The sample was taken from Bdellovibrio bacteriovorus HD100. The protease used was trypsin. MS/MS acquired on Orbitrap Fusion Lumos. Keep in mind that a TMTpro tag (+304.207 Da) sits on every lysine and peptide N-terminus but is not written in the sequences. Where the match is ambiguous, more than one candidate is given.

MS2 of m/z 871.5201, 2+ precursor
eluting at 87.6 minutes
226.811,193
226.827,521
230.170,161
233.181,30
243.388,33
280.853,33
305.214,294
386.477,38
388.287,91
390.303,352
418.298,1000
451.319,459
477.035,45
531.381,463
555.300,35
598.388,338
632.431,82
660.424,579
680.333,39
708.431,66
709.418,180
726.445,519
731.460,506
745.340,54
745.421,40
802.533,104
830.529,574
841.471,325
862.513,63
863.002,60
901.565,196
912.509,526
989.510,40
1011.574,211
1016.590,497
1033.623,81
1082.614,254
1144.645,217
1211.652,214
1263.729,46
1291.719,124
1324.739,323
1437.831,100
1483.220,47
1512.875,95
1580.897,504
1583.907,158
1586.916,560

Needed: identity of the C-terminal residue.
Lysine, written K.

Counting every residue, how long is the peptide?
A total of 10 residues.

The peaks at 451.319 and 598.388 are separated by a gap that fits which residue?
It works out to 147.069, which fits phenylalanine (F) (residue mass 147.068).

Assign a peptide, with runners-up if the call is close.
{"IIEAVADQFK": "99%"}

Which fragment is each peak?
{"451.32": "y1", "598.39": "y2", "726.45": "y3", "841.47": "y4", "912.51": "y5", "1011.57": "y6", "1082.61": "y7", "1211.65": "y8", "1324.74": "y9", "418.30": "b1", "531.38": "b2", "660.42": "b3", "731.46": "b4", "830.53": "b5", "901.57": "b6", "1016.59": "b7", "1144.65": "b8", "1291.72": "b9", "708.43": "y3-H2O", "709.42": "y3-NH3", "390.30": "a1", "632.43": "a3", "802.53": "a5", "1263.73": "a9", "862.51": "parent-H2O²⁺", "863.00": "parent-NH3²⁺", "305.21": "whole tag"}